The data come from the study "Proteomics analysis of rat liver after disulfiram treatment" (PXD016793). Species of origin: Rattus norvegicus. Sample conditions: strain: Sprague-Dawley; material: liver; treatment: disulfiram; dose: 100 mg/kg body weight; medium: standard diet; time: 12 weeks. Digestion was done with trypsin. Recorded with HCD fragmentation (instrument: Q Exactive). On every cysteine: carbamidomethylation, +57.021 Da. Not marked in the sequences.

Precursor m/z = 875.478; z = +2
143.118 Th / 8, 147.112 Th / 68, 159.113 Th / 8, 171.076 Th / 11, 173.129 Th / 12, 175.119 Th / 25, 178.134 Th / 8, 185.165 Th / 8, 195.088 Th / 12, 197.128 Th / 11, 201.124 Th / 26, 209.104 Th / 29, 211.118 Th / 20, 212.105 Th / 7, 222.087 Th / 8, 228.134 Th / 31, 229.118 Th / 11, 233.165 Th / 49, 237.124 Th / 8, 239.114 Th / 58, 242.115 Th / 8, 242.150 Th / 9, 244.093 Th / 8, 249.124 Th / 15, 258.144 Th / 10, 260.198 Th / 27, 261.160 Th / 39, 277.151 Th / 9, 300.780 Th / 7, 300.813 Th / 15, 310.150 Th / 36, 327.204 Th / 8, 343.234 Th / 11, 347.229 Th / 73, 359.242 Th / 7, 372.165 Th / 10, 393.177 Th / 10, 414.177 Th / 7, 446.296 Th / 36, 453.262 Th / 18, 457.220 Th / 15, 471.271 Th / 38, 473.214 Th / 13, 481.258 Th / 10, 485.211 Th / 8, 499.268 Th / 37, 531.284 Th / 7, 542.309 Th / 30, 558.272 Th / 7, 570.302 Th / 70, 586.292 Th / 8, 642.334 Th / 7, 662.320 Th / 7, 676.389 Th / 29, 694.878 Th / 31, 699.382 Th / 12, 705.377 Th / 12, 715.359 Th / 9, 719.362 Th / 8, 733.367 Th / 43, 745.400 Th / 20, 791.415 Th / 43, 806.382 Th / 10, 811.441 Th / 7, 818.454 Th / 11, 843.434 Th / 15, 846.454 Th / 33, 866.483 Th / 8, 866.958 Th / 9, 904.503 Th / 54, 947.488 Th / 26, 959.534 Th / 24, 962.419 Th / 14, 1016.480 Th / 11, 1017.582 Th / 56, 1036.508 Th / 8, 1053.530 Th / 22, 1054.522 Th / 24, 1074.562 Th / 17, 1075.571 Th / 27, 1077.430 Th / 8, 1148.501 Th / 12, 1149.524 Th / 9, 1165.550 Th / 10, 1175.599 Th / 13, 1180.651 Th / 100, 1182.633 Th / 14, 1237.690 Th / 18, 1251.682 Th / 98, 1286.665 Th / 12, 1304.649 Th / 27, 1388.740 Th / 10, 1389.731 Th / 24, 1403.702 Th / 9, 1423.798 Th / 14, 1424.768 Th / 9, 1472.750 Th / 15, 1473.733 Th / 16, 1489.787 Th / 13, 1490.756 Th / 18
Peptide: IFTHAYLLDTEVSIK
Est. probability: 99%
Competing matches: -
Modified residues: none | Chemical formula: C82H128N18O24 | Theoretical neutral mass: 1748.9349 Da | Explained intensity: 68% | Bond coverage: 13 of 14 | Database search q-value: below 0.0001 | From protein: Aldehyde dehydrogenase, cytosolic 1 (Aldh1a7, P13601) | Residues: 114-128 | Organism: Rattus norvegicus | Measured neutral mass: 1748.941 Da | Order not shown by the fragments: I1-F2
Assignments:
- y1, 147.112
- y2, 260.198
- y3, 347.229
- y4, 446.296
- y6, 676.389
- y7, 791.415
- y8, 904.503
- y9, 1017.582
- y10, 1180.651
- y11, 1251.682
- y12, 1388.740
- y12++, 694.878
- y13, 1489.787
- y13++, 745.400
- b2, 261.160
- b4, 499.268
- b5, 570.302
- b6, 733.367
- b7, 846.454
- b8, 959.534
- b9, 1074.562
- b10, 1175.599
- b11, 1304.649
- b12, 1403.702
- b13, 1490.756
- b4-H2O, 481.258
- b6-H2O, 715.359
- b8-H2O++, 471.271
- b13-H2O, 1472.750
- a2, 233.165
- a5, 542.309
- a6, 705.377
- a7, 818.454
- prec-NH3++, 866.958
- int(SI-CO), 173.129
- int(SI), 201.124
- int(HA), 209.104
- int(TH-CO), 211.118
- int(LD), 229.118
- int(TH), 239.114
- int(FT), 249.124
- int(THA), 310.150
- int(HAY), 372.165
- int(FTHA), 457.220
- int(THAY), 473.214